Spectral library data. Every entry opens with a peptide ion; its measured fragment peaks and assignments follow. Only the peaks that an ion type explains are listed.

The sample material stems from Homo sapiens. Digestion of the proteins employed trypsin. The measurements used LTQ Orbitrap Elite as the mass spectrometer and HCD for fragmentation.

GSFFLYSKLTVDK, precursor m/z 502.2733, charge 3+
120.081 : 999 [imm(F)]
127.049 : 28 [b(2)-H2O+]
129.102 : 128 [y(1)-H2O+]
130.086 : 35 [y(1)-NH3+]
136.075 : 130 [imm(Y)]
145.060 : 118 [b(2)+]
147.112 : 71 [y(1)+]
216.134 : 59 [internal-SK]
233.164 : 179 [internal-FL-CO]
251.100 : 25 [internal-YS]
261.159 : 73 [internal-FL]
262.137 : 104 [y(2)+]
267.150 : 197 [internal-FF-CO]
274.119 : 93 [b(3)-H2O+]
295.144 : 121 [internal-FF]
361.209 : 31 [y(3)+]
395.733 : 23 [y(7)++]
408.224 : 28 [internal-FFL]
462.254 : 78 [y(4)+]
477.269 : 120 [y(8)++]
533.809 : 87 [y(9)++]
575.338 : 108 [y(5)+]
607.340 : 84 [y(10)++]
703.436 : 48 [y(6)+]
790.462 : 214 [y(7)+]
935.529 : 36 [y(8)-H2O+]
953.530 : 240 [y(8)+]
1066.609 : 72 [y(9)+]
Probability: 0.99

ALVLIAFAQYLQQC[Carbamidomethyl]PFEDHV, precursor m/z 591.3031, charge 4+
120.081 : 521 [imm(F)]
133.043 : 397 [imm(C(cam))]
136.075 : 450 [imm(Y)]
157.133 : 618 [a(2)+]
185.128 : 547 [b(2)+]
185.163 : 129 [internal-LV-CO]
191.117 : 69 [internal-AF-CO]
199.180 : 88 [internal-LI-CO]
200.103 : 139 [internal-AQ]
213.159 : 145 [internal-LV]
219.113 : 121 [internal-AF]
227.176 : 59 [internal-LI]
237.135 : 48 [y(2)-H2O+]
242.149 : 95 [internal-LQ]
249.160 : 95 [internal-YL-CO]
253.093 : 97 [internal-DH]
255.144 : 293 [y(2)+]
257.123 : 118 [internal-QQ]
277.155 : 52 [internal-YL]
284.197 : 418 [b(3)+]
290.151 : 50 [internal-AFA]
298.211 : 59 [internal-LIA]
326.242 : 80 [internal-LVL]
347.171 : 74 [internal-FAQ]
363.166 : 89 [y(6)-H2O++]
372.174 : 177 [y(6)++]
397.281 : 279 [b(4)+]
403.235 : 79 [internal-IAFA]
405.212 : 106 [internal-QYL]
418.210 : 60 [internal-AFAQ]
452.185 : 53 [y(7)++]
481.197 : 82 [y(4)-H2O+]
489.196 : 125 [internal-PFED]
499.213 : 173 [y(4)+]
507.210 : 48 [y(8)-H2O++]
510.364 : 152 [b(5)+]
581.402 : 153 [b(6)+]
626.253 : 206 [internal-PFEDH]
646.283 : 185 [y(5)+]
725.320 : 124 [y(6)-H2O+]
728.470 : 73 [b(7)+]
743.333 : 999 [y(6)+]
799.499 : 51 [b(8)+]
903.363 : 222 [y(7)+]
1014.398 : 128 [y(8)-NH3+]
1142.459 : 98 [y(9)-NH3+]
1159.483 : 55 [y(9)+]
1272.574 : 53 [y(10)+]
Probability: 0.99